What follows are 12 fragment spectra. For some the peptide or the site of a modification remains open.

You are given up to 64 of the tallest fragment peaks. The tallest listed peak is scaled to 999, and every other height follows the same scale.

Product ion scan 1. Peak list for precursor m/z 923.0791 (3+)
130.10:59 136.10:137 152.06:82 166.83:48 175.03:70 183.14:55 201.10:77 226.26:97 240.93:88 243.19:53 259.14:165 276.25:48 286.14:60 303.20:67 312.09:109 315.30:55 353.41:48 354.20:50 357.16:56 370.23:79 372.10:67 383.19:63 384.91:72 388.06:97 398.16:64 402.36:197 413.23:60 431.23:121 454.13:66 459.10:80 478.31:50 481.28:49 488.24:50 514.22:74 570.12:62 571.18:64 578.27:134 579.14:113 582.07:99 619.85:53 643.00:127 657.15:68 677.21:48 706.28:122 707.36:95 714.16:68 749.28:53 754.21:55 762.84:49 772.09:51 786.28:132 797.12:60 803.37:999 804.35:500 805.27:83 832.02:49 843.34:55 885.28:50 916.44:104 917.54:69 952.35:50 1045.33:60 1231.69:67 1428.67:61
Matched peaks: 175.03 (y1), 303.20 (y2), 152.06 (y2^2), 431.23 (y3), 578.27 (y4), 706.28 (y5), 803.37 (y6), 402.36 (y6^2), 916.44 (y7), 1428.67 (y12), 201.10 (b2), 459.10 (b4), 843.34 (b8), 286.14 (y2-NH3), 413.23 (y3-H2O), 786.28 (y6-NH3), 312.09 (b3-H2O), 570.12 (b5-H2O), 754.21 (b7-H2O), 804.35 (y6 M+1), 917.54 (y7 M+1)
Putative IDs:
#1 EAEEELAASGGQS(+79.97)PTGEQIPQFQQR | 85%
#2 EAEEELAAS(+79.97)GGQSPTGEQIPQFQQR | 5%
#3 EAEEELAASGGQSPT(+79.97)GEQIPQFQQR | 5%
These differ only in where the modification sits.
Formula: C112H176N33O47P; Cleavages seen: 11 of 24

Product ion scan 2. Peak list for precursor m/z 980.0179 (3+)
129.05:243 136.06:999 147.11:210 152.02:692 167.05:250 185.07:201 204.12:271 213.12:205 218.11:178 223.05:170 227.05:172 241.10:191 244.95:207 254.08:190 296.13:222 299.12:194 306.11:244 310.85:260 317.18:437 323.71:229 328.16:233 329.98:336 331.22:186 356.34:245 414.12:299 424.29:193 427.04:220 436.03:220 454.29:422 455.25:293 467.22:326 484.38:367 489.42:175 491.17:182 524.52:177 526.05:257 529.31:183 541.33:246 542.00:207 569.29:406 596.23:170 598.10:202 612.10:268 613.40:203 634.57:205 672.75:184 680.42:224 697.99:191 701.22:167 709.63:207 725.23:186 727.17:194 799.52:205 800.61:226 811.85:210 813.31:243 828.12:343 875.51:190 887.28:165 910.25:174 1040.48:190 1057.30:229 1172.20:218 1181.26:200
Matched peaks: no ion series assigned
Putative IDs: not identified

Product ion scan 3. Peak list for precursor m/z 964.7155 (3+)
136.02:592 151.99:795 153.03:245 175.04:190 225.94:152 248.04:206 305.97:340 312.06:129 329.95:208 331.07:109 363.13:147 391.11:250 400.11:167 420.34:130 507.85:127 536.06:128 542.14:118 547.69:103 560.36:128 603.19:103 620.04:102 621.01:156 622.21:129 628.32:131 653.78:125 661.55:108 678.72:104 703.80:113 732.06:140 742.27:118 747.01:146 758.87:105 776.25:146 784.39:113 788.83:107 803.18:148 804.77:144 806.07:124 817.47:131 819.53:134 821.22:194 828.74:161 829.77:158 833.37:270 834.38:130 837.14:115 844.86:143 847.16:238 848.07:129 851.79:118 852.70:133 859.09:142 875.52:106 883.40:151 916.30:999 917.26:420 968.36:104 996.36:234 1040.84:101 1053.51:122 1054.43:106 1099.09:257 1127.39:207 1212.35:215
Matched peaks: 175.04 (y1), 391.11 (y3), 917.26 (y7), 507.85 (y8^2), 776.25 (b7), 833.37 (b8), 996.36 (b9), 678.72 (b13^2), 603.19 (y5-H2O), 916.30 (y8-H3PO4), 1127.39 (b20-H2O^2), 968.36 (a9), 1053.51 (y19-H3PO4^2 or b10), 136.02 (imm Y), 834.38 (b8 M+1)
Putative IDs:
#1 RGPNYTSGYGTNSELS(+79.97)NPS(+79.97)ETESER | 35%
#2 RGPNYTSGYGTNSELS(+79.97)NPSET(+79.97)ESER | 20%
#3 RGPNYTSGYGTNS(+79.97)ELSNPS(+79.97)ETESER | 10%
#4 RGPNYTSGYGTNS(+79.97)ELSNPSET(+79.97)ESER | 10%
These differ only in where the modification sits.

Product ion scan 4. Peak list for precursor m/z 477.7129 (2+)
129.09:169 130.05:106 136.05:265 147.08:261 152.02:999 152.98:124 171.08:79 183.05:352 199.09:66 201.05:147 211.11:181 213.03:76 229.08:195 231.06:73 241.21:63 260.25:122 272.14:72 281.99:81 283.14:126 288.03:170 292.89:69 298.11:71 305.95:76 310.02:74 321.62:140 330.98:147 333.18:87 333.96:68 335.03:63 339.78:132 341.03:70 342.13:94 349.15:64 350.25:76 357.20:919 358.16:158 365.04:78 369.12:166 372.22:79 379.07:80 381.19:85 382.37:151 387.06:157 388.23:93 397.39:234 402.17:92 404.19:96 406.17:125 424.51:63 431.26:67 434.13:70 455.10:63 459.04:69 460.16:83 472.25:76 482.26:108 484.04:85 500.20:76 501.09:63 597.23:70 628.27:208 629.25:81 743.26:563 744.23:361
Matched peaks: 147.08 (y1), 260.25 (y2), 357.20 (y3), 472.25 (y4), 229.08 (b2), 129.09 (y1-H2O), 628.27 (y6-H3PO4), 743.26 (y7-H3PO4), 372.22 (y7-H3PO4^2), 211.11 (b2-H2O), 298.11 (b3-H3PO4), 500.20 (b5-H3PO4), 597.23 (b6-H3PO4), 201.05 (a2), 358.16 (y3 M+1), 629.25 (y6-H3PO4 M+1)
Putative IDs:
#1 LDS(+79.97)SDPLK | 75%
#2 LDSS(+79.97)DPLK | 25%
These differ only in where the modification sits.

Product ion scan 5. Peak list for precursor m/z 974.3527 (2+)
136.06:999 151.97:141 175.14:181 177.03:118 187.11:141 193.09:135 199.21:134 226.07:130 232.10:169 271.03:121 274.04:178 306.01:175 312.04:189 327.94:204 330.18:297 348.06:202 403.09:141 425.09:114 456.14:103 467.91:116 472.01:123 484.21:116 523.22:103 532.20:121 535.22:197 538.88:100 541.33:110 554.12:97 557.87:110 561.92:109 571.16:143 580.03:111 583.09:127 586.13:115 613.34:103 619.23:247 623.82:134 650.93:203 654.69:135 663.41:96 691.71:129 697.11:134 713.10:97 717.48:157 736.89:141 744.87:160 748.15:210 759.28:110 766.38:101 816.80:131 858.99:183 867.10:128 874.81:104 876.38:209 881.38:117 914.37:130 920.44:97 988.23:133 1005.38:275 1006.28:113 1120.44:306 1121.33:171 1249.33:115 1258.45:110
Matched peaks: 175.14 (y1), 532.20 (y4), 619.23 (y5), 748.15 (y6), 876.38 (y7), 1005.38 (y8), 1120.44 (y9), 1249.33 (y10), 881.38 (y14^2), 187.11 (b2), 274.04 (b3 or y2), 403.09 (b4 or y3), 1006.28 (y8 M+1), 1121.33 (y9 M+1)
Putative IDs:
#1 ADSES(+79.97)EEDEQESEEVR | 65%
#2 ADS(+79.97)ESEEDEQESEEVR | 35%
These differ only in where the modification sits.

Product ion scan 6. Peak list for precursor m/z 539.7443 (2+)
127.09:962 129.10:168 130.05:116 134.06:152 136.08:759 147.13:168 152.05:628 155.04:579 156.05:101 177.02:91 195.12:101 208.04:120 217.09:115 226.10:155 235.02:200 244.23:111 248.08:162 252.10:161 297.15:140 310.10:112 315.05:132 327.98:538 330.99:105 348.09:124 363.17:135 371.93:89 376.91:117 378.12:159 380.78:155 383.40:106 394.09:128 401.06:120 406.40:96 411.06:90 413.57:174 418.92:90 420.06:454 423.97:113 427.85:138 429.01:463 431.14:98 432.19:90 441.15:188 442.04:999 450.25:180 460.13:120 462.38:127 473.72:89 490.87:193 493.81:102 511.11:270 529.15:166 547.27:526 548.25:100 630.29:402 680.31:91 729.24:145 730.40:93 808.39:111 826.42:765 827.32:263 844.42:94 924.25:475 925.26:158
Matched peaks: 147.13 (y1), 363.17 (y3), 450.25 (y4), 547.27 (y5), 827.32 (y7), 924.25 (y8), 155.04 (b2), 252.10 (b3), 129.10 (y1-H2O), 630.29 (y6-H3PO4), 826.42 (y8-H3PO4), 127.09 (a2), 490.87 (precursor-H3PO4^2), 548.25 (y5 M+1), 925.26 (y8 M+1)
Putative IDs:
#1 GPPVT(+79.97)PSSEK | 99%
Formula: C43H72N11O19P; Cleavages seen: 6 of 9

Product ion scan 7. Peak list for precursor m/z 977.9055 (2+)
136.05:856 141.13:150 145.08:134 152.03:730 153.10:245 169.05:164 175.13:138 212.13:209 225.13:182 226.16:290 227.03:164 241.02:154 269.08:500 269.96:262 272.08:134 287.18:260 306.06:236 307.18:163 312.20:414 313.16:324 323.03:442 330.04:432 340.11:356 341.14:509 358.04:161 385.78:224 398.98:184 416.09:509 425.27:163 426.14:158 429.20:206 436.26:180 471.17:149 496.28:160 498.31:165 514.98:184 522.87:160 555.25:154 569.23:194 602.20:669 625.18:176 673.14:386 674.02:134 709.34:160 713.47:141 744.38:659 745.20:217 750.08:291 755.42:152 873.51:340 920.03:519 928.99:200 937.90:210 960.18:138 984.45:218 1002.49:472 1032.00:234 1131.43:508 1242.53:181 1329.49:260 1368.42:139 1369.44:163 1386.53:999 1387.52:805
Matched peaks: 175.13 (y1), 272.08 (y2), 416.09 (y4), 602.20 (y6), 673.14 (y7), 744.38 (y8), 873.51 (y9), 1002.49 (y10), 1131.43 (y11), 287.18 (b3), 358.04 (b4), 471.17 (b5), 1242.53 (y12-H2O), 1329.49 (y13-H3PO4), 1386.53 (y14-H3PO4), 169.05 (b2-NH3), 269.08 (b3-H2O), 340.11 (b4-H2O), 341.14 (b4-NH3), 984.45 (b10-H3PO4 or y10-H2O), 928.99 (precursor-H3PO4^2), 674.02 (y7 M+1), 745.20 (y8 M+1), 1387.52 (y14-H3PO4 M+1)
Putative IDs:
#1 QGTAIGS(+79.97)EEEEAAGESGPR | 99%
Formula: C74H120N23O37P; Cleavages seen: 12 of 18

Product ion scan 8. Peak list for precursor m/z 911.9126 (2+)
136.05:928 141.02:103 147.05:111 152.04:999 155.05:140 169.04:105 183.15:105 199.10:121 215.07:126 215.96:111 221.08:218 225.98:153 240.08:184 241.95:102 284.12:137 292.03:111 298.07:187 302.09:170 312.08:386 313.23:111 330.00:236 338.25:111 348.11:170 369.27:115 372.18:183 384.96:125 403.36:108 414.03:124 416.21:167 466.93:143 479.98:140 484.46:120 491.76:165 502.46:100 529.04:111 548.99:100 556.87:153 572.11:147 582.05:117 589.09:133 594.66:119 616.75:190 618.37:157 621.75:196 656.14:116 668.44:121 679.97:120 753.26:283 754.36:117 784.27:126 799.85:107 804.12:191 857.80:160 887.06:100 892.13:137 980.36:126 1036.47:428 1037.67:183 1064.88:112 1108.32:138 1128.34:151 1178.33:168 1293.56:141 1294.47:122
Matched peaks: no ion series assigned
Putative IDs: unassigned

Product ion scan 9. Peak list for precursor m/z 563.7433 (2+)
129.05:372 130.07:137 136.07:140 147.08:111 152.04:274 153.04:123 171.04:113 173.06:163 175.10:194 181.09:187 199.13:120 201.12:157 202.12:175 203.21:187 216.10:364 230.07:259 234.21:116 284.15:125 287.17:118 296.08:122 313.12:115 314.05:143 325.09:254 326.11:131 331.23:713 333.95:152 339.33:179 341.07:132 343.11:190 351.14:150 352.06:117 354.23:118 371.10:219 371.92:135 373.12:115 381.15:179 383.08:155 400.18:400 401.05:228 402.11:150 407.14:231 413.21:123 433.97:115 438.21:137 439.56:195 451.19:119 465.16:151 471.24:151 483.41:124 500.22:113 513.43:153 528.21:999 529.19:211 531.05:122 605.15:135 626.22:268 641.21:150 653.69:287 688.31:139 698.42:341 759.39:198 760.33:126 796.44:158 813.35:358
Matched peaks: 147.08 (y1), 234.21 (y2), 626.22 (y6), 513.43 (y10^2), 216.10 (b2), 129.05 (y1-H2O), 400.18 (y4-H3PO4), 471.24 (y5-H3PO4), 528.21 (y6-H3PO4), 813.35 (y9-H3PO4), 199.13 (b2-NH3), 371.10 (b4-NH3), 313.12 (b3-H2O or y3-H2O), 331.23 (y3 or b3), 698.42 (y8-H3PO4 or b8-H3PO4), 796.44 (y8 or b8), 529.19 (y6-H3PO4 M+1)
Putative IDs:
#1 TNDGIGAS(+79.97)PSK | 99%
Formula: C42H72N13O21P; Cleavages seen: 5 of 10

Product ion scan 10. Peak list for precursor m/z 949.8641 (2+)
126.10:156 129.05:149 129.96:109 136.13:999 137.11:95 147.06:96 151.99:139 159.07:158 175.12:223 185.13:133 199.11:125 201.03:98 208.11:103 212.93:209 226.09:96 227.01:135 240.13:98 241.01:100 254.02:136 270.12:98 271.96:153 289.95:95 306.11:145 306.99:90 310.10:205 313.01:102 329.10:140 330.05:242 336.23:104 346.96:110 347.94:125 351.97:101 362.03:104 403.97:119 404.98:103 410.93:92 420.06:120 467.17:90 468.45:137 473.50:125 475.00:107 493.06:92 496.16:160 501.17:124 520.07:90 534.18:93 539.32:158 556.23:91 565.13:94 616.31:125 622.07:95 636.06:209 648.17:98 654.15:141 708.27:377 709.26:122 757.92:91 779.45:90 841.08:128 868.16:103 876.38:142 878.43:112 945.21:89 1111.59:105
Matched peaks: 147.06 (y1), 310.10 (y2), 496.16 (y3), 708.27 (y5), 779.45 (y6), 876.38 (y7), 289.95 (b3), 129.05 (y1-H2O), 185.13 (b2-H2O), 271.96 (b3-H2O), 654.15 (b6-H2O), 175.12 (a2), 136.13 (imm Y), 159.07 (imm W), 709.26 (y5 M+1)
Putative IDs:
#1 TTSTS(+79.97)NPSS(+79.97)PAPDWYK | 30%
#2 TTST(+79.97)SNPSS(+79.97)PAPDWYK | 20%
#3 TTSTSNPS(+79.97)S(+79.97)PAPDWYK | 15%
#4 TTS(+79.97)TSNPSS(+79.97)PAPDWYK | 10%
These differ only in where the modification sits.

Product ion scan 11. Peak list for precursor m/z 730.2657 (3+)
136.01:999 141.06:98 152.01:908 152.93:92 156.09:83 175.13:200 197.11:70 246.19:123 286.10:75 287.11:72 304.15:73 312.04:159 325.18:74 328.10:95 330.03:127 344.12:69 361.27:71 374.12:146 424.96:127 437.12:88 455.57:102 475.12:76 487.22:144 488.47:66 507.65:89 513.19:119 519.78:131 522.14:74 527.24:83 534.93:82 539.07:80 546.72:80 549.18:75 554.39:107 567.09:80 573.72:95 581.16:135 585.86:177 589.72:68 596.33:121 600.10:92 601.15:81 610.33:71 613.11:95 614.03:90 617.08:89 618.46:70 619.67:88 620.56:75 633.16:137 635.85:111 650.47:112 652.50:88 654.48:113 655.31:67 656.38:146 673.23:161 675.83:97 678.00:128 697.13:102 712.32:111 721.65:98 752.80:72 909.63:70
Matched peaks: no ion series assigned
Putative IDs: no peptide assigned

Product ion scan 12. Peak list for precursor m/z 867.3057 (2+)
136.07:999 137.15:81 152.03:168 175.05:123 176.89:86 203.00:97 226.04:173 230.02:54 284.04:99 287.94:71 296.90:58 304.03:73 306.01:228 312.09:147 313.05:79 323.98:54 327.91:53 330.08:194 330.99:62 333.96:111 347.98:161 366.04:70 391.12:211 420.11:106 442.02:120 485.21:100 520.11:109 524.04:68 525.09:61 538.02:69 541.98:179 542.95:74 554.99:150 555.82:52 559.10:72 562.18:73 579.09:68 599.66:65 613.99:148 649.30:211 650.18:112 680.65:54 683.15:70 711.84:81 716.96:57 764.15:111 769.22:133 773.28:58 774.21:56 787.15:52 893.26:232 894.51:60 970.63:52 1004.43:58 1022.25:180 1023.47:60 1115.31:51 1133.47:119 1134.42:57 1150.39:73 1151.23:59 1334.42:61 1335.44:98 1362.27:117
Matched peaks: 304.03 (y2), 391.12 (y3), 520.11 (y4), 649.30 (y5), 764.15 (y6), 893.26 (y7), 1022.25 (y8), 1150.39 (y9), 203.00 (b2), 1004.43 (y8-H2O), 1133.47 (y9-NH3), 1334.42 (y11-H3PO4), 284.04 (b3-H2O), 613.99 (b6-H3PO4), 175.05 (y1 or a2), 650.18 (y5 M+1), 1134.42 (y9-NH3 M+1), 1151.23 (y9 M+1)
Putative IDs:
#1 SDVS(+79.97)DQEEDEESER | 85%
#2 S(+79.97)DVSDQEEDEESER | 10%
These differ only in where the modification sits.
Formula: C62H97N18O38P; Cleavages seen: 9 of 13

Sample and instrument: The sample under study is from Mus musculus. These spectra were measured on Orbitrap Fusion Lumos. MS2 resolution: low (0.5 m/z tolerance).